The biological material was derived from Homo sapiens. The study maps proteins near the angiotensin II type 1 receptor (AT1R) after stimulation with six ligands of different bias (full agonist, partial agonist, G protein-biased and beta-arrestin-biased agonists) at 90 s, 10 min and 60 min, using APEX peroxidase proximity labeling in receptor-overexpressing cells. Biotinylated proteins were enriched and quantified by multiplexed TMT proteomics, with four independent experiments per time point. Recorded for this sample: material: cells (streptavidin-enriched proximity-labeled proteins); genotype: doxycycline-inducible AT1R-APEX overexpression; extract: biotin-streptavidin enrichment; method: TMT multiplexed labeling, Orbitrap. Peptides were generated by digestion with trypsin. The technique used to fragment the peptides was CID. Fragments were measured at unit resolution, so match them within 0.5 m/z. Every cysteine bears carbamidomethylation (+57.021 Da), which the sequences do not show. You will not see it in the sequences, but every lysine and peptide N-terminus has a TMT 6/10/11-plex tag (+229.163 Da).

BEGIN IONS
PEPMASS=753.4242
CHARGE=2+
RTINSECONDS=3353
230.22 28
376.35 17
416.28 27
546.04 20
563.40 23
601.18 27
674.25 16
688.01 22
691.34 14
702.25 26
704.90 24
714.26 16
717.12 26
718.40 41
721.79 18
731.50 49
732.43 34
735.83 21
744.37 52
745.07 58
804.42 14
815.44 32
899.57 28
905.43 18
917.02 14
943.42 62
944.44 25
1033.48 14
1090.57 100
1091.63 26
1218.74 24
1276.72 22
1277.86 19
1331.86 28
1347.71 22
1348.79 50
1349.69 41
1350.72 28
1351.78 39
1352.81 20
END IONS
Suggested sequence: WGQTLQFQLR
Confidence: 99%
Also possible: none
Modified residues: only the fixed ones
Calculated mass: 1504.8353 Da
Matched intensity: 46%
Bonds covered: 8 of 9
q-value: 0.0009
Organism: Homo sapiens
Identified fragments: y(3) or b(1) = 416.28, y(9)^2+ = 546.04, y(4) = 563.40, b(3) = 601.18, a(4) or y(5)-17 = 674.25, y(5) = 691.34, b(4) = 702.25, precursor-18^2+ = 744.37, y(6) = 804.42, b(5) = 815.44, y(7) = 905.43, b(6) = 943.42, b(6) 13C = 944.44, y(8) = 1033.48, y(9) = 1090.57, y(9) 13C = 1091.63, b(8) = 1218.74, b(9) = 1331.86